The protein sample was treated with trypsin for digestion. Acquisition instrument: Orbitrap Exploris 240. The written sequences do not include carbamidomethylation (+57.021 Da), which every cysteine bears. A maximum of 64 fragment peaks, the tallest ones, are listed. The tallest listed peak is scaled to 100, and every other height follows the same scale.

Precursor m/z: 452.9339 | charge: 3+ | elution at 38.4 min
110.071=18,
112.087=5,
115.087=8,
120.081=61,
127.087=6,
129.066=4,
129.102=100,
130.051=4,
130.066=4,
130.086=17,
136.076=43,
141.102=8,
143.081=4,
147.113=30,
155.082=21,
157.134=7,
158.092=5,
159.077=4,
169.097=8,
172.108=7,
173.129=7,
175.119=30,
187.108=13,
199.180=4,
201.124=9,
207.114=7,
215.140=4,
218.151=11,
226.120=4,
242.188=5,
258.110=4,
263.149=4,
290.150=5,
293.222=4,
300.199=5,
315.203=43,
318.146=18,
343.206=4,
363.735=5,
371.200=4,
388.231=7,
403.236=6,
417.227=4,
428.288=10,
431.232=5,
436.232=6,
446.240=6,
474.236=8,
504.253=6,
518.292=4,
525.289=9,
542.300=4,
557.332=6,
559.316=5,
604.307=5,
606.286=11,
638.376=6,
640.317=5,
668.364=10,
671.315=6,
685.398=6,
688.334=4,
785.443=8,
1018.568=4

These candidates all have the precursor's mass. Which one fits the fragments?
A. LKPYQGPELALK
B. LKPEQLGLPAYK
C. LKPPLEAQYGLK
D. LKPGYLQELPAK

D = LKPGYLQELPAK.

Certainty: secure, 99%
Assigned peaks: 147.113 y(1), 218.151 y(2), 315.203 y(3), 428.288 y(4), 557.332 y(5), 685.398 y(6), 1018.568 y(9), 242.188 b(2), 559.316 b(5), 129.102 y(1)-H2O, 130.086 y(1)-NH3, 201.124 y(2)-NH3, 668.364 y(6)-NH3, 542.300 b(5)-NH3, 318.146 internal PGY, 431.232 internal PGYL, 446.240 internal KPGY, 688.334 internal PGYLQE, 136.076 imm. Y